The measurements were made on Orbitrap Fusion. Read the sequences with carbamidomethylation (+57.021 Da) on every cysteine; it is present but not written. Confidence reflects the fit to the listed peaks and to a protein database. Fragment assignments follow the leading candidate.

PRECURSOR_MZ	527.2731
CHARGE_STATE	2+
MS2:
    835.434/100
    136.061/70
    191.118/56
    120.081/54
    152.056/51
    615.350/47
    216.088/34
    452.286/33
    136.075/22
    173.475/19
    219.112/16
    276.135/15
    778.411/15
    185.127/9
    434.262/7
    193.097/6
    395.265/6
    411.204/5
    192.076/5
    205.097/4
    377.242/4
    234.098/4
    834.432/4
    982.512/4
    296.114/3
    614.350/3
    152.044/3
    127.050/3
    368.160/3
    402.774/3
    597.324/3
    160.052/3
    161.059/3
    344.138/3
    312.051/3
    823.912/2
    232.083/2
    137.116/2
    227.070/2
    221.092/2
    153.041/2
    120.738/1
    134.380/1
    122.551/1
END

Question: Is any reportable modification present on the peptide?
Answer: Yes, it is modified: a heavy SILAC label on R9.

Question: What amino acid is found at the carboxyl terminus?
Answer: Arginine (R)

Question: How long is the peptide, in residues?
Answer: Number of residues: 9.

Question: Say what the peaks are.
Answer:
185.127 → y1 +R(+10.01)
395.265 → y3 +PL
452.286 → y4 +G
615.350 → y5 +Y
778.411 → y6 +Y
835.434 → y7 +G
982.512 → y8 +F
219.112 → b2 +AF
276.135 → b3 +G
191.118 → a2
193.097 → int. GY-CO
205.097 → int. FG
221.092 → int. GY
368.160 → int. FGY
120.081 → F immonium
136.075 → Y immonium

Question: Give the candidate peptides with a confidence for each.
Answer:
#1 AFGYYGPLR(+10.01) (0.99)

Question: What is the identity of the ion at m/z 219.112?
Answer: The peak at m/z 219.112 is assigned to b2, which represents the first 2 residues (AF), charge 1+.